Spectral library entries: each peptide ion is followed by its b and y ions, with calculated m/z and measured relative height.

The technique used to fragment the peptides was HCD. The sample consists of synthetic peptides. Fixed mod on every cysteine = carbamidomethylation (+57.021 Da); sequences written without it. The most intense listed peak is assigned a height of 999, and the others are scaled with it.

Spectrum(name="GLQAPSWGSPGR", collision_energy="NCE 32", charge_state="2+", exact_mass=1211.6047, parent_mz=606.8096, ions=[(171.11,130,"b2"),(175.12,10,"y1"),(299.17,320,"b3"),(329.19,60,"y3"),(370.21,80,"b4"),(416.23,30,"y4"),(422.21,140,"y8^2"),(457.73,30,"y9^2"),(473.25,130,"y5"),(659.33,80,"y6"),(746.36,90,"y7"),(843.41,999,"y8"),(914.45,280,"y9"),(1042.51,40,"y10")])

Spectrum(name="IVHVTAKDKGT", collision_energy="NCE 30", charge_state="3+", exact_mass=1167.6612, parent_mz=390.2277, ions=[(120.07,150,"y1"),(177.09,20,"y2"),(213.16,80,"b2"),(305.18,100,"y3"),(310.17,20,"y6^2"),(350.22,130,"b3"),(360.70,30,"y7^2"),(410.23,90,"y8^2"),(420.21,110,"y4"),(478.76,999,"y9^2"),(528.30,340,"y10^2"),(548.30,100,"y5"),(619.34,90,"y6"),(621.37,20,"b6"),(720.39,370,"y7"),(819.46,270,"y8")])

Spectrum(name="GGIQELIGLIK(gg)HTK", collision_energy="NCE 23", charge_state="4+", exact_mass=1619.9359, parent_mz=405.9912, ions=[(115.05,20,"b2"),(147.11,10,"y1"),(228.13,30,"b3"),(248.16,30,"y2"),(304.19,30,"y7^3"),(341.88,70,"y8^3"),(356.19,50,"b4"),(370.72,40,"y5^2"),(379.58,10,"y9^3"),(385.22,30,"y3"),(427.27,90,"y6^2"),(455.78,999,"y7^2"),(465.28,20,"y11^3"),(485.24,250,"b5"),(502.97,30,"y12^3"),(512.32,669,"y8^2"),(568.86,40,"y9^2"),(598.32,200,"b6"),(627.36,60,"y4"),(633.38,10,"y10^2"),(697.41,10,"y11^2"),(740.44,30,"y5"),(910.55,20,"y7")])

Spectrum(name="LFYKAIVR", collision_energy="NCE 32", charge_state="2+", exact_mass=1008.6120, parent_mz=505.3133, ions=[(175.12,240,"y1"),(261.16,270,"b2"),(274.19,50,"y2"),(293.71,60,"y5^2"),(375.24,280,"y6^2"),(387.27,120,"y3"),(424.22,10,"b3"),(448.77,360,"y7^2"),(458.31,629,"y4"),(586.40,579,"y5"),(623.36,30,"b5"),(749.47,999,"y6"),(896.54,190,"y7")])

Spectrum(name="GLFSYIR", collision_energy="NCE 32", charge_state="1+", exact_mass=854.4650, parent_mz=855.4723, ions=[(171.11,250,"b2"),(175.12,999,"y1"),(288.20,90,"y2"),(318.18,220,"b3"),(405.21,170,"b4"),(538.30,70,"y4"),(568.28,110,"b5"),(681.36,80,"b6")])

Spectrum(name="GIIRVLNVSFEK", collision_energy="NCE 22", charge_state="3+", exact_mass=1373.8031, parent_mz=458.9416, ions=[(147.11,10,"y1"),(171.11,70,"b2"),(255.63,10,"y4^2"),(270.19,10,"b5^2"),(305.17,10,"y5^2"),(326.73,20,"b6^2"),(383.75,30,"b7^2"),(423.22,40,"y3"),(433.28,20,"b8^2"),(440.30,20,"b4"),(510.26,190,"y4"),(539.37,70,"b5"),(546.31,90,"y9^2"),(602.86,999,"y10^2"),(609.32,80,"y5"),(652.45,40,"b6"),(723.37,110,"y6"),(766.49,100,"b7")])

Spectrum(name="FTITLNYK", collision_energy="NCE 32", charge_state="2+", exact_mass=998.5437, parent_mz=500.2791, ions=[(147.11,50,"y1"),(249.12,370,"b2"),(310.18,180,"y2"),(376.22,20,"y6^2"),(424.22,300,"y3"),(463.26,20,"b4"),(537.30,240,"y4"),(638.35,879,"y5"),(751.43,999,"y6"),(852.48,380,"y7")])

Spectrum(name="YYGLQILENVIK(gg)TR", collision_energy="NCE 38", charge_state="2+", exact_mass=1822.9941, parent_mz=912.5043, ions=[(175.12,140,"y1"),(276.17,120,"y2"),(327.13,360,"b2"),(384.16,699,"b3"),(497.24,70,"b4"),(518.30,210,"y3"),(625.30,60,"b5"),(631.39,250,"y4"),(730.46,120,"y5"),(738.38,20,"b6"),(844.50,410,"y6"),(973.54,569,"y7"),(1086.63,999,"y8"),(1199.71,549,"y9"),(1327.77,360,"y10"),(1440.85,40,"y11"),(1497.87,150,"y12")])

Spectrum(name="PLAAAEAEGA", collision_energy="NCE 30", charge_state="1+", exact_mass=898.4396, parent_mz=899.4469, ions=[(211.14,330,"b2"),(276.12,50,"y3"),(282.18,989,"b3"),(347.16,50,"y4"),(353.22,999,"b4"),(424.26,649,"b5"),(476.20,20,"y5"),(547.24,40,"y6"),(553.30,799,"b6"),(624.34,559,"b7"),(689.31,20,"y8"),(753.38,380,"b8"),(810.40,80,"b9")])

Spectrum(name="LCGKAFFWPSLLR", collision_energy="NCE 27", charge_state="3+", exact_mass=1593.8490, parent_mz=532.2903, ions=[(175.12,20,"y1"),(274.12,70,"b2"),(288.20,10,"y2"),(293.19,370,"y5^2"),(386.23,30,"y6^2"),(401.29,40,"y3"),(412.71,30,"b7^2"),(488.32,140,"y4"),(505.75,70,"b8^2"),(530.28,10,"b5"),(554.28,20,"b9^2"),(585.37,999,"y5"),(661.37,110,"y11^2"),(677.34,50,"b6"),(741.39,160,"y12^2"),(771.45,80,"y6"),(824.41,240,"b7"),(918.52,30,"y7"),(1010.49,90,"b8"),(1065.59,10,"y8"),(1136.63,20,"y9")])

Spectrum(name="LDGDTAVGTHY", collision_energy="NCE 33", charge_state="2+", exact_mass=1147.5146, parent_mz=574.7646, ions=[(182.08,60,"y1"),(229.12,739,"b2"),(286.14,150,"b3"),(319.14,959,"y2"),(401.17,170,"b4"),(420.19,210,"y3"),(477.21,999,"y4"),(502.21,40,"b5"),(573.25,50,"b6"),(576.28,599,"y5"),(647.31,500,"y6"),(672.32,10,"b7"),(748.36,529,"y7"),(863.39,130,"y8"),(920.41,859,"y9"),(1035.44,789,"y10")])

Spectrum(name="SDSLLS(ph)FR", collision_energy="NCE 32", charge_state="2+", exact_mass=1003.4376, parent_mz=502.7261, ions=[(175.12,440,"y1"),(203.07,999,"b2"),(290.10,500,"b3"),(322.19,370,"y2"),(489.19,310,"y3"),(602.27,140,"y4"),(715.35,100,"y5"),(802.39,190,"y6")])